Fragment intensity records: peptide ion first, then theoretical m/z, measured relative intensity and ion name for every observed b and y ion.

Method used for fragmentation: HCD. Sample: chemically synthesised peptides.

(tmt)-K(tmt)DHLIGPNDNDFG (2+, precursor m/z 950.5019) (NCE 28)
m/z 561.855, Int. 6 = b6++
m/z 587.428, Int. 9 = b1
m/z 667.403, Int. 12 = b8++
m/z 702.455, Int. 46 = b2
m/z 724.917, Int. 69 = b9++
m/z 778.300, Int. 14 = y7
m/z 781.938, Int. 16 = b10++
m/z 835.322, Int. 40 = y8
m/z 839.452, Int. 100 = b11++
m/z 912.986, Int. 46 = b12++
m/z 948.406, Int. 10 = y9
m/z 952.598, Int. 29 = b4
m/z 1061.490, Int. 3 = y10
m/z 1065.682, Int. 45 = b5
m/z 1122.703, Int. 15 = b6
m/z 1198.549, Int. 18 = y11

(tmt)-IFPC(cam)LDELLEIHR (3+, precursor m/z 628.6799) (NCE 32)
m/z 175.119, Int. 20 = y1
m/z 213.135, Int. 1 = y3++
m/z 277.656, Int. 1 = y4++
m/z 312.178, Int. 18 = y2
m/z 334.198, Int. 8 = y5++
m/z 343.254, Int. 15 = b1
m/z 390.740, Int. 7 = y6++
m/z 425.262, Int. 29 = y3
m/z 455.261, Int. 3 = y7++
m/z 490.323, Int. 100 = b2
m/z 512.775, Int. 5 = y8++
m/z 554.305, Int. 64 = y4
m/z 569.317, Int. 2 = y9++
m/z 587.375, Int. 4 = b3
m/z 667.389, Int. 88 = y5
m/z 697.858, Int. 3 = y11++
m/z 747.406, Int. 63 = b4
m/z 780.473, Int. 39 = y6
m/z 860.490, Int. 19 = b5
m/z 909.515, Int. 28 = y7
m/z 975.517, Int. 24 = b6
m/z 1024.542, Int. 44 = y8
m/z 1104.560, Int. 42 = b7
m/z 1137.626, Int. 12 = y9
m/z 1217.644, Int. 10 = b8
m/z 1297.657, Int. 2 = y10
m/z 1459.770, Int. 2 = b10

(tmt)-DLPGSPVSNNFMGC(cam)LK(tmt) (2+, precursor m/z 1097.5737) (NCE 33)
m/z 345.197, Int. 100 = b1
m/z 376.276, Int. 41 = y1
m/z 458.281, Int. 60 = b2
m/z 489.360, Int. 14 = y2
m/z 555.334, Int. 6 = b3
m/z 612.355, Int. 14 = b4
m/z 649.390, Int. 9 = y3
m/z 699.387, Int. 31 = b5
m/z 706.412, Int. 31 = y4
m/z 748.384, Int. 5 = y11++
m/z 837.452, Int. 20 = y5
m/z 868.937, Int. 11 = y14++
m/z 895.509, Int. 7 = b7
m/z 982.541, Int. 4 = b8
m/z 984.521, Int. 12 = y6
m/z 1096.584, Int. 5 = b9
m/z 1098.564, Int. 12 = y7
m/z 1210.627, Int. 4 = b10
m/z 1212.607, Int. 8 = y8
m/z 1299.639, Int. 16 = y9
m/z 1495.760, Int. 16 = y11
m/z 1736.866, Int. 11 = y14

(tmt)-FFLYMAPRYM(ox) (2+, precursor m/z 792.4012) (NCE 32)
m/z 166.053, Int. 8 = y1
m/z 329.117, Int. 24 = y2
m/z 377.239, Int. 96 = b1
m/z 524.307, Int. 75 = b2
m/z 582.270, Int. 27 = y4
m/z 628.347, Int. 100 = b8++
m/z 637.391, Int. 77 = b3
m/z 653.308, Int. 17 = y5
m/z 709.878, Int. 31 = b9++
m/z 784.348, Int. 21 = y6
m/z 800.454, Int. 68 = b4
m/z 931.495, Int. 60 = b5
m/z 947.411, Int. 28 = y7
m/z 1002.532, Int. 82 = b6
m/z 1060.495, Int. 17 = y8
m/z 1207.564, Int. 21 = y9

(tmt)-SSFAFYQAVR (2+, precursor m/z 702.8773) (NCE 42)
m/z 175.119, Int. 97 = y1
m/z 274.187, Int. 9 = y2
m/z 317.202, Int. 24 = b1
m/z 345.224, Int. 10 = y3
m/z 404.234, Int. 25 = b2
m/z 473.283, Int. 8 = y4
m/z 551.303, Int. 40 = b3
m/z 622.340, Int. 100 = b4
m/z 636.346, Int. 8 = y5
m/z 769.408, Int. 85 = b5
m/z 783.415, Int. 9 = y6
m/z 854.452, Int. 9 = y7
m/z 932.472, Int. 21 = b6
m/z 1001.520, Int. 6 = y8
m/z 1060.530, Int. 9 = b7
m/z 1088.552, Int. 7 = y9

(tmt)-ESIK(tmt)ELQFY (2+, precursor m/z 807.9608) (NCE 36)
m/z 182.081, Int. 5 = y1
m/z 329.150, Int. 5 = y2
m/z 359.213, Int. 15 = b1
m/z 446.245, Int. 13 = b2
m/z 458.797, Int. 10 = b4++
m/z 523.318, Int. 56 = b5++
m/z 559.329, Int. 11 = b3
m/z 579.860, Int. 45 = b6++
m/z 643.890, Int. 100 = b7++
m/z 717.424, Int. 24 = b8++
m/z 916.587, Int. 5 = b4
m/z 1045.629, Int. 11 = b5
m/z 1056.593, Int. 9 = y6
m/z 1158.714, Int. 6 = b6
m/z 1169.677, Int. 3 = y7
m/z 1256.709, Int. 8 = y8
m/z 1286.772, Int. 4 = b7

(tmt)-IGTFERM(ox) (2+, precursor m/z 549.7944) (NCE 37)
m/z 166.053, Int. 28 = y1
m/z 322.154, Int. 7 = y2
m/z 343.254, Int. 37 = b1
m/z 400.276, Int. 15 = b2
m/z 467.271, Int. 56 = b6++
m/z 501.323, Int. 69 = b3
m/z 648.392, Int. 74 = b4
m/z 756.334, Int. 13 = y6
m/z 777.434, Int. 100 = b5

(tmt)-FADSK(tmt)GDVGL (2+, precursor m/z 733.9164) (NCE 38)
m/z 377.239, Int. 14 = b1
m/z 448.276, Int. 7 = b2
m/z 504.300, Int. 5 = b5++
m/z 532.811, Int. 3 = b6++
m/z 563.303, Int. 37 = b3
m/z 590.324, Int. 100 = b7++
m/z 639.858, Int. 10 = b8++
m/z 650.335, Int. 3 = b4
m/z 668.369, Int. 13 = b9++
m/z 817.498, Int. 3 = y6
m/z 904.530, Int. 22 = y7
m/z 1019.557, Int. 5 = y8
m/z 1090.594, Int. 9 = y9
m/z 1179.641, Int. 2 = b7

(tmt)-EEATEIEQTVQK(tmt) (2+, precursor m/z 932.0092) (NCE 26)
m/z 359.213, Int. 52 = b1
m/z 376.276, Int. 96 = y1
m/z 488.255, Int. 67 = b2
m/z 504.334, Int. 100 = y2
m/z 559.292, Int. 55 = b3
m/z 603.403, Int. 40 = y3
m/z 660.340, Int. 29 = b4
m/z 704.450, Int. 47 = y4
m/z 789.383, Int. 91 = b5
m/z 832.509, Int. 56 = y5
m/z 902.467, Int. 67 = b6
m/z 961.552, Int. 69 = y6
m/z 1031.509, Int. 65 = b7
m/z 1074.636, Int. 59 = y7
m/z 1159.568, Int. 35 = b8
m/z 1203.678, Int. 27 = y8
m/z 1260.616, Int. 28 = b9
m/z 1304.726, Int. 27 = y9
m/z 1359.684, Int. 26 = b10
m/z 1375.763, Int. 36 = y10
m/z 1487.743, Int. 34 = b11
m/z 1504.806, Int. 26 = y11

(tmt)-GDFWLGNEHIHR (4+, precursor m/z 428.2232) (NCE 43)
m/z 175.119, Int. 30 = y1
m/z 281.664, Int. 5 = y4++
m/z 287.192, Int. 8 = b1
m/z 312.178, Int. 22 = y2
m/z 346.185, Int. 1 = y5++
m/z 402.219, Int. 100 = b2
m/z 425.262, Int. 20 = y3
m/z 431.718, Int. 5 = y7++
m/z 488.260, Int. 1 = y8++
m/z 549.287, Int. 24 = b3
m/z 562.321, Int. 11 = y4
m/z 691.363, Int. 4 = y5
m/z 735.366, Int. 3 = b4
m/z 862.428, Int. 4 = y7

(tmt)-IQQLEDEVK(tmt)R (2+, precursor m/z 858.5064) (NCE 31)
m/z 175.119, Int. 45 = y1
m/z 343.254, Int. 47 = b1
m/z 471.313, Int. 20 = b2
m/z 599.371, Int. 16 = b3
m/z 631.445, Int. 20 = y3
m/z 687.383, Int. 13 = y9++
m/z 760.488, Int. 88 = y4
m/z 771.451, Int. 13 = b9++
m/z 841.498, Int. 38 = b5
m/z 875.515, Int. 24 = y5
m/z 956.525, Int. 100 = b6
m/z 1085.568, Int. 12 = b7
m/z 1245.700, Int. 14 = y8
m/z 1373.759, Int. 44 = y9
m/z 1541.894, Int. 43 = b9

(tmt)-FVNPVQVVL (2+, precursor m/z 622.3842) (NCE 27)
m/z 132.102, Int. 2 = y1
m/z 231.170, Int. 46 = y2
m/z 330.239, Int. 7 = y3
m/z 476.307, Int. 7 = b2
m/z 590.350, Int. 100 = b3
m/z 786.471, Int. 100 = b5
m/z 914.530, Int. 95 = b6
m/z 1013.598, Int. 59 = b7

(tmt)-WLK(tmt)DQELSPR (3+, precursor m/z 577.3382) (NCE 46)
m/z 175.119, Int. 62 = y1
m/z 272.172, Int. 58 = y2
m/z 359.204, Int. 22 = y3
m/z 416.250, Int. 69 = b1
m/z 443.799, Int. 21 = b3++
m/z 472.288, Int. 64 = y4
m/z 501.313, Int. 100 = b4++
m/z 529.334, Int. 32 = b2
m/z 565.342, Int. 32 = b5++
m/z 601.330, Int. 18 = y5
m/z 629.863, Int. 38 = b6++
m/z 657.883, Int. 7 = y9++
m/z 729.389, Int. 88 = y6
m/z 1201.674, Int. 2 = y8

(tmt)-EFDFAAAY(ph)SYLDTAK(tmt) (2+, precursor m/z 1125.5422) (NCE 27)
m/z 359.213, Int. 28 = b1
m/z 376.276, Int. 47 = y1
m/z 447.313, Int. 16 = y2
m/z 506.281, Int. 19 = b2
m/z 548.361, Int. 89 = y3
m/z 621.308, Int. 100 = b3
m/z 663.387, Int. 22 = y4
m/z 768.377, Int. 28 = b4
m/z 776.472, Int. 15 = y5
m/z 839.414, Int. 44 = b5
m/z 910.451, Int. 30 = b6
m/z 939.535, Int. 7 = y6
m/z 981.488, Int. 19 = b7
m/z 1026.567, Int. 16 = y7
m/z 1224.518, Int. 14 = b8
m/z 1269.597, Int. 17 = y8
m/z 1311.550, Int. 5 = b9
m/z 1340.634, Int. 22 = y9
m/z 1411.671, Int. 28 = y10
m/z 1474.613, Int. 5 = b10
m/z 1482.708, Int. 15 = y11
m/z 1587.697, Int. 8 = b11
m/z 1629.776, Int. 39 = y12
m/z 1702.724, Int. 24 = b12
m/z 1891.872, Int. 7 = y14